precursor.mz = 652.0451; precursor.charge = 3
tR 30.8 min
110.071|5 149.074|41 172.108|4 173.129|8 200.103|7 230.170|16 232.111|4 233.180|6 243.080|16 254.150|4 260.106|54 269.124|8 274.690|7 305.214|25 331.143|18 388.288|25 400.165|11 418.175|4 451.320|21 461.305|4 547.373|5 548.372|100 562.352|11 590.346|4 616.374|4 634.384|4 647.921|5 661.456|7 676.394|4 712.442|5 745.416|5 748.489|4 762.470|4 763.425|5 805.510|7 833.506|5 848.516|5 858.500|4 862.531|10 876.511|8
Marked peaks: 451.320 y1 | 548.372 y2 | 274.690 y2²⁺ | 661.456 y3 | 748.489 y4 | 805.510 y5 | 862.531 y6 | 647.921 y7²⁺ | 712.442 y8²⁺ | 260.106 b2 | 331.143 b3 | 418.175 b4 | 243.080 b2-NH3 | 400.165 b4-H2O | 232.111 a2 | 172.108 internal QA-CO | 200.103 internal QA | 562.352 internal EK[TMTpro] | 634.384 internal K[TMTpro]GGS | 676.394 internal EK[TMTpro]GG | 762.470 internal SIEK[TMTpro] | 305.214 tag ion
Shortlist:
1) MQASIEK[TMTpro]GGSLPK[TMTpro], probability 0.99
Matched intensity: 67%
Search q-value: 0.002
Observed mass: 1953.113 Da
Residues the ladder does not order: M1-Q2

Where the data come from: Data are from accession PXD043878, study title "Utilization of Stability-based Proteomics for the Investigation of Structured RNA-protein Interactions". Origin (species): Homo sapiens. Sample details: strain: LNCaP; material: nuclear lysate. Proteins were cut into peptides with trypsin. Note that the data were acquired on Orbitrap Exploris 480 with HCD fragmentation.